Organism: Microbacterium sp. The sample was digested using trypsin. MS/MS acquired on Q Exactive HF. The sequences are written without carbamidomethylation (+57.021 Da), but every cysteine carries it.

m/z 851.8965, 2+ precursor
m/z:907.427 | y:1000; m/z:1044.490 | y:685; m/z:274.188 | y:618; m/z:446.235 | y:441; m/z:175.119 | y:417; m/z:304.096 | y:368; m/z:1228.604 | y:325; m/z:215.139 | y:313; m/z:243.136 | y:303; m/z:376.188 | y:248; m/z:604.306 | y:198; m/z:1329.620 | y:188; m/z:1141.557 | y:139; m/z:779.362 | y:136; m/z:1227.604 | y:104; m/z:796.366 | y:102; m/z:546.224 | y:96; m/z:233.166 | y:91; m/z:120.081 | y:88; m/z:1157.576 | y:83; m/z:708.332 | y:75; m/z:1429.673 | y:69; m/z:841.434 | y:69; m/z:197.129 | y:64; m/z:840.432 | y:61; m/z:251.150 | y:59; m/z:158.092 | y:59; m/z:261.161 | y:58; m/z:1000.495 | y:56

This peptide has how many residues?
16 residues long.

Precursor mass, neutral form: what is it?
(m/z − 1.00728) × 2 = 1701.778 Da.

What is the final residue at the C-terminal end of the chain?
Arginine, written R.

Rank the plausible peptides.
EIMGDIHGAAFDAAER - confident

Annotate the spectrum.
120.081: Imm-F | 158.092: y(1)-NH3 | 175.119: y(1) | 215.139: a(2) | 243.136: b(2) | 251.150: int IH | 304.096: int MGD | 446.235: y(4) | 546.224: b(5) | 708.332: y(6) | 779.362: y(7) | 796.366: b(7) | 907.427: y(9) | 1044.490: y(10) | 1157.576: y(11) | 1329.620: y(13)
Likely interfering peptide: LFDVSGGSVHVGGTDVR [z=2] - 261.161: b(2) | 274.188: y(2) | 376.188: b(3) | 604.306: y(6) | 840.432: y(8) | 1227.604: y(13)